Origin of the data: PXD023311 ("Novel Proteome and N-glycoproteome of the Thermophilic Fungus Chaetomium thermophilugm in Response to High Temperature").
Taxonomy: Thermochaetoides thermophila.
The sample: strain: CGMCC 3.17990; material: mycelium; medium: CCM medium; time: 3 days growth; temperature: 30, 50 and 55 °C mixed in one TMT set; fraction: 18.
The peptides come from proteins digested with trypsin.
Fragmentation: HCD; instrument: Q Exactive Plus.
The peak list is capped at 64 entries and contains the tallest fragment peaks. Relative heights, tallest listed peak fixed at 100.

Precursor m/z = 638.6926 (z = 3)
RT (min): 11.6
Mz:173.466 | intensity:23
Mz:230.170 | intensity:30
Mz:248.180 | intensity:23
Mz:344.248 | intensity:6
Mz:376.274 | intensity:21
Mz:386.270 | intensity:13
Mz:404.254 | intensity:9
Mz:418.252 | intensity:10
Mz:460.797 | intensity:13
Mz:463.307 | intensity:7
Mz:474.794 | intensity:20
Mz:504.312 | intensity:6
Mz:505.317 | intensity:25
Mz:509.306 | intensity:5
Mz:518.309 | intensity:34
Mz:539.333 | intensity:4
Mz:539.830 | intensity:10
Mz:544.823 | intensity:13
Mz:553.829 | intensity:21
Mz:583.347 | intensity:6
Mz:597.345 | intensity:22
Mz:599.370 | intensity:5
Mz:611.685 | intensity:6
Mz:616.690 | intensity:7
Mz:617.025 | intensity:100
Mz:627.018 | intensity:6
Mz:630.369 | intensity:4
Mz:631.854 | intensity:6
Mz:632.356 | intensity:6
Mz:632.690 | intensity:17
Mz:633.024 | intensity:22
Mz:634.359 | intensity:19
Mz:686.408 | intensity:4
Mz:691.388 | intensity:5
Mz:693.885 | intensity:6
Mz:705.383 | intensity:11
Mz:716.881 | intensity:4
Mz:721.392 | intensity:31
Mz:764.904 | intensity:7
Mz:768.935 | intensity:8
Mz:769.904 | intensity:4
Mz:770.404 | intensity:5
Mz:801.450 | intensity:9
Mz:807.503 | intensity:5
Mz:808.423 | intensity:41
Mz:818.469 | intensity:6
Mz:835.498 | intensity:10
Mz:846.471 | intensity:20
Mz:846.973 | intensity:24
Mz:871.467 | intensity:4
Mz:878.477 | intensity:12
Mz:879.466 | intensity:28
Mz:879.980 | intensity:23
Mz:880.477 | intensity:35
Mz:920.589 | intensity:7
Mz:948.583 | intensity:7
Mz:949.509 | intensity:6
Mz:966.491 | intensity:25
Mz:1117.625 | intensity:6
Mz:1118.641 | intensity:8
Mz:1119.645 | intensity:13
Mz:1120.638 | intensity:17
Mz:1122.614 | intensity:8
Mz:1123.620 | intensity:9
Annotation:
| m/z | ion |
|---|---|
| 376.274 | y_1 +K(tmt) |
| 505.317 | y_2 +E |
| 634.359 | y_3 +E |
| 721.392 | y_4 +S |
| 808.423 | y_5 +S |
| 879.466 | y_6 +A |
| 966.491 | y_7 +S |
| 764.904 | y_13 2+ |
| 386.270 | b_1 +(tmt)-R |
| 835.498 | b_6 |
| 418.252 | b_6 2+ |
| 948.583 | b_7 +L |
| 474.794 | b_7 2+ |
| 518.309 | b_8 2+ +S |
| 553.829 | b_9 2+ +A |
| 597.345 | b_10 2+ +S |
| 705.383 | b_12 2+ +SE |
| 769.904 | b_13 2+ +E |
| 818.469 | b_6-NH3 |
| 509.306 | b_8-H2O 2+ |
| 544.823 | b_9-H2O 2+ |
| 631.854 | b_11-H2O 2+ |
| 807.503 | a_6 |
| 920.589 | a_7 |
| 632.690 | prec-H2O 3+ |
| 633.024 | prec-NH3 3+ |
| 230.170 | tag ion |
| 632.356 | b_11-H2O 2+ isotope |
| 770.404 | b_13 2+ isotope |
Likeliest peptide: (tmt)-RPPPSALSASSEEK(tmt) (confident)
Modifications: a TMT 6/10/11-plex tag on the N-terminus and a TMT 6/10/11-plex tag on K14; Calculated monoisotopic mass: 1913.0624 Da; Explained intensity: 51%; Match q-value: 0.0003; Neutral mass: 1913.056 Da